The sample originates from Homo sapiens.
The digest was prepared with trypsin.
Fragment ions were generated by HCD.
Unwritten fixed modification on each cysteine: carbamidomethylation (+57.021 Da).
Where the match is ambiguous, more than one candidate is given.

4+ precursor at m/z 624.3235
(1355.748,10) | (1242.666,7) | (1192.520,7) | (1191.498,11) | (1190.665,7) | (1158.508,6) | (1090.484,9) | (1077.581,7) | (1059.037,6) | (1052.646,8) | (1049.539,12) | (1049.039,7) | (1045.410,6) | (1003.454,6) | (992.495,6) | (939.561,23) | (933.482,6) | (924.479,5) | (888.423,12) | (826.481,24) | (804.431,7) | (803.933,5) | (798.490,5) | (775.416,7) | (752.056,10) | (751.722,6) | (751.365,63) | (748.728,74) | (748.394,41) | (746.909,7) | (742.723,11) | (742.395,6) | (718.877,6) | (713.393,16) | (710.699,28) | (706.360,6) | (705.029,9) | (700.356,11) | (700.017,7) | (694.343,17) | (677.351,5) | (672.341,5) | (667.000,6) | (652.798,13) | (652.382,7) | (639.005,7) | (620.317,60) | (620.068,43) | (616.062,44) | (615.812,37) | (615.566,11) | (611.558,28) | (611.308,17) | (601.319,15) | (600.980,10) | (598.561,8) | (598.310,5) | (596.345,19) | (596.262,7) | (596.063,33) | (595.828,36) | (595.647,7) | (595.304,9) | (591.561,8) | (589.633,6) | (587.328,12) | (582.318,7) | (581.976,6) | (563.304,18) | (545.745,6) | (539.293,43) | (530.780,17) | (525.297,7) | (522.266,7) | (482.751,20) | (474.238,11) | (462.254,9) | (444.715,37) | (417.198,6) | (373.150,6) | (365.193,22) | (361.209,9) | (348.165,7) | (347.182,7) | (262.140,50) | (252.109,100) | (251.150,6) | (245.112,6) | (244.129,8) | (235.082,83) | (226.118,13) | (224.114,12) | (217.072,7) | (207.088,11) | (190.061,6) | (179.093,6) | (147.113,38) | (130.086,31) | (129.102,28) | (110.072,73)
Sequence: NHLTDRLNLIITSDHGMTTVDK (0.99)
Modifications: none
Calculated mass: 2493.2646 Da
Mass error: +0.1 ppm
Backbone bonds with an ion: 16 of 21
From protein: Ectonucleotide pyrophosphatase/phosphodiesterase family member 7 (ENPP7, Q6UWV6)
Protein's organism: Homo sapiens
Residues the ladder does not order: N1-H2, T4-N8
Explained peaks:
| m/z | ion |
|---|---|
| 110.07 | imm H |
| 129.10 | y1-H2O |
| 130.09 | y1-NH3 |
| 147.11 | y1 |
| 224.11 | a2 |
| 235.08 | b2-NH3 |
| 244.13 | y2-H2O |
| 245.11 | y2-NH3 |
| 251.15 | int. HL |
| 252.11 | b2 |
| 262.14 | y2 |
| 347.18 | b3-H2O |
| 348.17 | b3-NH3 |
| 361.21 | y3 |
| 365.19 | b3 |
| 417.20 | int. ITSD |
| 444.72 | y8^2 |
| 462.25 | y4 |
| 474.24 | b8-NH3^2 |
| 482.75 | b8^2 |
| 530.78 | b9-NH3^2 |
| 539.29 | b9^2 |
| 545.75 | y10^2 |
| 563.30 | y5 |
| 581.98 | b15^3 |
| 596.26 | y11^2 |
| 600.98 | b16^3 |
| 601.32 | b16^3 isotope |
| 620.07 | parent-NH3^4 |
| 620.32 | parent-NH3^4 isotope |
| 652.38 | b11^2 |
| 694.34 | y6 |
| 710.70 | y19^3 |
| 748.39 | y20^3 |
| 748.73 | y20^3 isotope |
| 751.37 | y7 |
| 803.93 | b14^2 |
| 804.43 | b14^2 isotope |
| 888.42 | y8 |
| 1003.45 | y9 |
| 1077.58 | b9 |
| 1090.48 | y10 |
| 1190.67 | b10 |